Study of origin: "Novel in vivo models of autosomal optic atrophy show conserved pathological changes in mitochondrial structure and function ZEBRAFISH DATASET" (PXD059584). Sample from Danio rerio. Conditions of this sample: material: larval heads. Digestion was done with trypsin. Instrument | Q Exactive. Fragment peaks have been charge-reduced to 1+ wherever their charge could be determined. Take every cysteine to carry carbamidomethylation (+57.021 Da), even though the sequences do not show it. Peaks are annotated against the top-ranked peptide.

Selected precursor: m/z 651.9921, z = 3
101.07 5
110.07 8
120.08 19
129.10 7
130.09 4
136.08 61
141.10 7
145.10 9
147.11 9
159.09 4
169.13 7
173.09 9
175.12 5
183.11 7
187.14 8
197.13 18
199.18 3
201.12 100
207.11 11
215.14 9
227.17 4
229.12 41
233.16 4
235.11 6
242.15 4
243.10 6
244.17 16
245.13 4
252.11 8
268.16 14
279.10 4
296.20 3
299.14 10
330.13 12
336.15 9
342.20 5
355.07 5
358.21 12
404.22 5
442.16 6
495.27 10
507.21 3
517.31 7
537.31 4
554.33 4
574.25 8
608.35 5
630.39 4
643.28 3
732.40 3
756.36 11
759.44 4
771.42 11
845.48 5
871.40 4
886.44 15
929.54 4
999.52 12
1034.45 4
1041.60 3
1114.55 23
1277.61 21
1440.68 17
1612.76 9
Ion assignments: y1 +K (147.11), y2 +P (244.17), y3 +N (358.21), y4 +H (495.27), y5 +L (608.35), y6 +Y (771.42), y7 +D (886.44), y8 +L (999.52), y9 +D (1114.55), y10 +Y (1277.61), y11 +Y (1440.68), y12^2 +A (756.36), y13 +T (1612.76), b2 +DL (229.12), b3 +L (342.20), y1-H2O (129.10), y1-NH3 (130.09), a2 (201.12), int(TA-CO) (145.10), int(TA) (173.09), int(LT-CO) (187.14), int(LT-H2O) (197.13), int(LL-CO) (199.18), int(AY-CO) (207.11), int(LT) (215.14), int(LL) (227.17), int(AY) (235.11), int(HN) (252.11), int(YD) (279.10), int(TAY) (336.15), int(YDLD) (507.21), imm. H (110.07), imm. Y (136.08)
Sequence: DLLTAYYDLDYLHNPK - 99%
Modifications: none; Elemental formula: C91H132N20O28; Calculated monoisotopic mass: 1952.9520 Da; Precursor mass error: +1.3 ppm; Observed mass: 1952.954 Da; Stretches of unproven order: D1-L2